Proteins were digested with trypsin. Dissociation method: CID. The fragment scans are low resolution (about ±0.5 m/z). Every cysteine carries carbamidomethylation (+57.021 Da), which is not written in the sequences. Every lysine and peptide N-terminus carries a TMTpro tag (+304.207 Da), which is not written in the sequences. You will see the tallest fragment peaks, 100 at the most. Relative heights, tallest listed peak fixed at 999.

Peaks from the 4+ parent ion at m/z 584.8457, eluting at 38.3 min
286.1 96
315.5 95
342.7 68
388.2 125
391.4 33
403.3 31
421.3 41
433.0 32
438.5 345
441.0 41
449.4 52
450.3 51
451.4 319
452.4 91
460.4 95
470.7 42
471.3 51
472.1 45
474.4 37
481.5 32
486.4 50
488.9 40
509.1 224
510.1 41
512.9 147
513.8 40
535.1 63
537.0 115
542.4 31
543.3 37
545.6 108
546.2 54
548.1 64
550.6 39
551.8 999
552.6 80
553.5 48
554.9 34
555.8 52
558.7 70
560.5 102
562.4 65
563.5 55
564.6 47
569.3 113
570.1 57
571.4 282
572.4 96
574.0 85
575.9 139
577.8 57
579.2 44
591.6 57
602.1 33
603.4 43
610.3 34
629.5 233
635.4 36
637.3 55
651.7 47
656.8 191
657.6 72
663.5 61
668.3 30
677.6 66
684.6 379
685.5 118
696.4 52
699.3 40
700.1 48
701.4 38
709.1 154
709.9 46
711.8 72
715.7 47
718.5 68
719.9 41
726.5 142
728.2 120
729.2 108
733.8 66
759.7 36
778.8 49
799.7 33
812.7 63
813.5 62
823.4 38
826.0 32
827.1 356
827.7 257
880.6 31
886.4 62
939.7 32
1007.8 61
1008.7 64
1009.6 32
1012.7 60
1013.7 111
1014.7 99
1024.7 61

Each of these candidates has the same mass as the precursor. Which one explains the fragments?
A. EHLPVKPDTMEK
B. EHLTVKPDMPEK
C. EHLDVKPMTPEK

A: EHLPVKPDTMEK.

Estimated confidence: 0.99
Peaks accounted for: b2²⁺ 286.1, b6³⁺ 438.5, y1 451.4, y1 iso1 452.4, y6²⁺ 512.9, y9³⁺ 551.8, b2 571.4, b2 iso1 572.4, b6²⁺ 656.8, b3 684.6, b3 iso1 685.5, y4 812.7, y9²⁺ 827.1, b5 880.6, y6 1024.7